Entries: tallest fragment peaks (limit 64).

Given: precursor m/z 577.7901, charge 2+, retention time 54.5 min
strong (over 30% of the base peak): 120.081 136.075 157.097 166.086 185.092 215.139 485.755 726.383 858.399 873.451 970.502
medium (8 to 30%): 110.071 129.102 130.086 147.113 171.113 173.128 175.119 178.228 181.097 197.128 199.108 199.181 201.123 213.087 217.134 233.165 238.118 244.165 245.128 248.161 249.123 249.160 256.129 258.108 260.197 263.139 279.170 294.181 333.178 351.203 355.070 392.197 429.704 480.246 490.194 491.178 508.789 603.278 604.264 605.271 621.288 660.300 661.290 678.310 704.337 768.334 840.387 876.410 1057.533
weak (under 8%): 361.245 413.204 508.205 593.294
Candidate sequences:
- QESYLGPTLF (confidence 0.99)
PTMs: none; Elemental formula: C54H79N11O17; Mass error: +0.1 ppm; Backbone bonds with an ion: 6 of 9; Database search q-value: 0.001; Protein match: sn-1-specific diacylglycerol lipase ABHD11 (ABHD11, Q8NFV4); Location: 244-253; Cleavage: one end was not made by the enzyme
Fragment annotation:
mz,ion
166.086,y1
279.170,y2
258.108,b2
508.205,b4
621.288,b5
678.310,b6
876.410,b8
490.194,b4-18
491.178,b4-17
603.278,b5-18
604.264,b5-17
660.300,b6-18
858.399,b8-18
593.294,a5
238.118,internal GPT-18
256.129,internal GPT
120.081,imm(F)
136.075,imm(Y)

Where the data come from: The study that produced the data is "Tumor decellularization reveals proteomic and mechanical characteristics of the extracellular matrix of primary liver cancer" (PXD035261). The origin of the sample is Homo sapiens. Proteolysis: trypsin. MS/MS on Orbitrap Fusion Lumos, fragmentation by HCD.